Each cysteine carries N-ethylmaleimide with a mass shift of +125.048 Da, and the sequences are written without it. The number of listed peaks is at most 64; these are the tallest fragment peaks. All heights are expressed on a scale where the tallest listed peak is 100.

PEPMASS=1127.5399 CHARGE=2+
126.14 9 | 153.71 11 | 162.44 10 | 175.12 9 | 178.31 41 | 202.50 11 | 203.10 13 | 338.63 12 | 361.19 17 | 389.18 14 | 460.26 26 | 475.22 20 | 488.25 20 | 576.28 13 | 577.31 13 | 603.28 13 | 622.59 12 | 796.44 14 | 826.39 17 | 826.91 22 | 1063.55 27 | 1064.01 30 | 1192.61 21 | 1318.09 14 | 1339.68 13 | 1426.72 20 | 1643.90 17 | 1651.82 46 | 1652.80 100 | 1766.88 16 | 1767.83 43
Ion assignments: 175.12 [y1 +R]; 1063.55 [y10]; 1651.82 [y15]; 826.39 [y15(2+)]; 389.18 [b4]; 488.25 [b5 +V]; 603.28 [b6 +D]; 361.19 [a4]; 460.26 [a5]; 475.22 [internal PYVD]
Matches:
#1 AGPYVDPESFQGGAEVQSFLR [fairly confident]
Elemental formula: C101H148N26O33; Calculated mass: 2253.0702 Da; Mass error: -2.2 ppm; Matched intensity: 31%; Bond coverage: 5 of 20; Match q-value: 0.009; Order not shown by the fragments: A1-Y4, P7-Q11, G12-L20

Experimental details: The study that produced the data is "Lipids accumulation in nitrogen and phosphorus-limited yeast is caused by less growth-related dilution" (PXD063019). Organisms in this study: Yarrowia lipolytica and Rhodotorula toruloides. Sample conditions: strain: IFO0880; material: cells; method: label-free data-dependent acquisition, Orbitrap Fusion Lumos. Digestion was done with trypsin. Spectra were acquired by HCD fragmentation.